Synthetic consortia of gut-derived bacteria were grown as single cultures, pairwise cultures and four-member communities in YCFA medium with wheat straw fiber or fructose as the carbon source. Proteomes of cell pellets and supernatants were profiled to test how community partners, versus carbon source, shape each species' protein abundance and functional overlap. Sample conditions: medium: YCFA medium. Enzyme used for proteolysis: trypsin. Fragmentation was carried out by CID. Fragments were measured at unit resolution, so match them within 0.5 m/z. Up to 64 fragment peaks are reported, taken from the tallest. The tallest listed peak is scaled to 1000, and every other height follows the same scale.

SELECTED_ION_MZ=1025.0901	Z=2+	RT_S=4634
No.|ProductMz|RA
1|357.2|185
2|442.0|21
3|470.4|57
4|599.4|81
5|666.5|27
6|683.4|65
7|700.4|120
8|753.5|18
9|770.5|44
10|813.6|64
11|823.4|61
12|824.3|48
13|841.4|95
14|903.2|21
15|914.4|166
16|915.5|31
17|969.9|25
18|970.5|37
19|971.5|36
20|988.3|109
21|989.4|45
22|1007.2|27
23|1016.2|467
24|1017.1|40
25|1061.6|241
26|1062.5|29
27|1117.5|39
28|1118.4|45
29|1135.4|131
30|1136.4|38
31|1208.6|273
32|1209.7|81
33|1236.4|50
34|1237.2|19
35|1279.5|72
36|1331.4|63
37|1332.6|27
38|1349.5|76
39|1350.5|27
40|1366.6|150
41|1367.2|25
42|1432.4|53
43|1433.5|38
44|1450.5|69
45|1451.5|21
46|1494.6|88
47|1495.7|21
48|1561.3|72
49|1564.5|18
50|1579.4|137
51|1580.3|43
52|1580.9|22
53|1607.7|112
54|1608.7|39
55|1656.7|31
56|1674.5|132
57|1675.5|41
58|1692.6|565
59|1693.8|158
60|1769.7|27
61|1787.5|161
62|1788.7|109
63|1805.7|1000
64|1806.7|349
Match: INTILQSAFFTITEIIPK, probability 99%
Mods: none
Chemical formula: C97H157N21O27
Precursor mass error: +4.8 ppm
Intensity explained: 81%
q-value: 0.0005
Taxon: Butyrivibrio fibrisolvens
Order not fixed by the main ion series: I1-I4, P17-K18
Peak assignments: 1805.7 is b16 | 1692.6 is b15 | 1016.2 is prec-18^2 | 1806.7 is b16 M+1 | 1208.6 is y10 | 1061.6 is y9 | 357.2 is y3 | 914.4 is y8 | 1693.8 is b15 M+1 | 1366.6 is y12 | 1579.4 is b14 | 1135.4 is b10 | 700.4 is y6 | 1607.7 is y14 | 988.3 is b9 | 841.4 is b8 | 1494.6 is y13 | 599.4 is y5 | 1209.7 is y10 M+1 | 1279.5 is y11 | 1450.5 is b13 | 1331.4 is b12-18 | 823.4 is b8-18 | 470.4 is y4 | 1236.4 is b11 | 989.4 is b9 M+1 | 1118.4 is b10-17 | 770.5 is b7 | 1580.3 is b14 M+1 | 1117.5 is b10-18 | 1608.7 is y14 M+1 | 1136.4 is b10 M+1 | 970.5 is b9-18 | 915.5 is y8 M+1 | 1062.5 is y9 M+1 | 442.0 is b4 | 1495.7 is y13 M+1 | 1451.5 is b13 M+1